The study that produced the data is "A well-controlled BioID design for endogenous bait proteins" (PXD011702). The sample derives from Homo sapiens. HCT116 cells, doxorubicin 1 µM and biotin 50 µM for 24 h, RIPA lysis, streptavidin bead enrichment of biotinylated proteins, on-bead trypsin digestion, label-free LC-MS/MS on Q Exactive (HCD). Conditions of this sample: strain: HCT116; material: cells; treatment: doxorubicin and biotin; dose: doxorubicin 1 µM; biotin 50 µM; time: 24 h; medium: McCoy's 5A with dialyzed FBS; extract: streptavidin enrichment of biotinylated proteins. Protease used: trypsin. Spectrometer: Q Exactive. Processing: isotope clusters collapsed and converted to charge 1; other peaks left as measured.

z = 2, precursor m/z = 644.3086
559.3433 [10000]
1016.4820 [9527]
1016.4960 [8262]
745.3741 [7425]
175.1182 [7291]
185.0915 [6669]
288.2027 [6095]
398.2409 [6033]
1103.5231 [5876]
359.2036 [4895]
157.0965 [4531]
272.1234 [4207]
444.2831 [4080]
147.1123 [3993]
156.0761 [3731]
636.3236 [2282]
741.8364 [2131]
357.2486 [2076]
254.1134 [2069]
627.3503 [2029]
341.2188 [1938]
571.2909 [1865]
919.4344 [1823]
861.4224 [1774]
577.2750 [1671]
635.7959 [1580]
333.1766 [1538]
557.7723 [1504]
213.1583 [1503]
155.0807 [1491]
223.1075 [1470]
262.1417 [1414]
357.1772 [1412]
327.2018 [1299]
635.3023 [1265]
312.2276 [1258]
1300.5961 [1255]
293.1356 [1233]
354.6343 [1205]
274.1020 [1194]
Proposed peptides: {"SPSPSSPAAVNHH": "99%"}
Modified residues: none | Elemental formula: C54H82N18O19 | Matched intensity: 39% | Cleavages seen: 7 of 12 | Source protein: Peroxisomal membrane protein PEX14 (PEX14, O75381) | Position in protein: 247-259 | Measured neutral mass: 1286.603 Da | Termini: one end was not made by the enzyme
Annotation:
156.0761 y1+
293.1356 y2+
577.2750 y5+
745.3741 y7+
919.4344 y9+
1016.4960 y10+
1103.5231 y11+
185.0915 b2+
272.1234 b3+
254.1134 b3-H2O+
557.7723 b12-H2O++
157.0965 a2+
635.3023 precursor-H2O++
635.7959 precursor-NH3++